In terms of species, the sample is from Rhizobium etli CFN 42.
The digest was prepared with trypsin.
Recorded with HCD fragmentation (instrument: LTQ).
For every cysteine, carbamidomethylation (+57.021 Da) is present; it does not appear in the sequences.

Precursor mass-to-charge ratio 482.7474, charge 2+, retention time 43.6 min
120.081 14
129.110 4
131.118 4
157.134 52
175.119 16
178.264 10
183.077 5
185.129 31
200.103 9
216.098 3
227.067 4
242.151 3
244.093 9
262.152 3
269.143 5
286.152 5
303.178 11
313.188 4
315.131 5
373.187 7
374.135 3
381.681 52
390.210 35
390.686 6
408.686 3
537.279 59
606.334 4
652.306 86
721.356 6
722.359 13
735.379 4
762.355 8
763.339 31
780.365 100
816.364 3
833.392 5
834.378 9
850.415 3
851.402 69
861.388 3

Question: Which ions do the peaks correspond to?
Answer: 120.08 [immonium F], 157.13 [a(2)], 175.12 [y(1)], 185.13 [b(2)], 200.10 [AQ internal], 216.10 [SQ internal], 244.09 [QD internal], 269.14 [y(4)^2+], 286.15 [y(2)-NH3], 303.18 [y(2)], 313.19 [b(3)], 315.13 [AQD internal], 373.19 [y(3)-NH3], 381.68 [y(6)-H2O^2+], 390.21 [y(3)], 390.69 [y(6)^2+], 537.28 [y(4)], 652.31 [y(5)], 762.36 [y(6)-H2O], 763.34 [y(6)-NH3], 780.37 [y(6)], 833.39 [y(7)-H2O], 834.38 [y(7)-NH3], 851.40 [y(7)]

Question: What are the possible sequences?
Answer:
1. LAQDFSQR: 0.99

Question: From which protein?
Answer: DNA topoisomerase 4 subunit A (parC, Q2KA34), residues 100 to 107.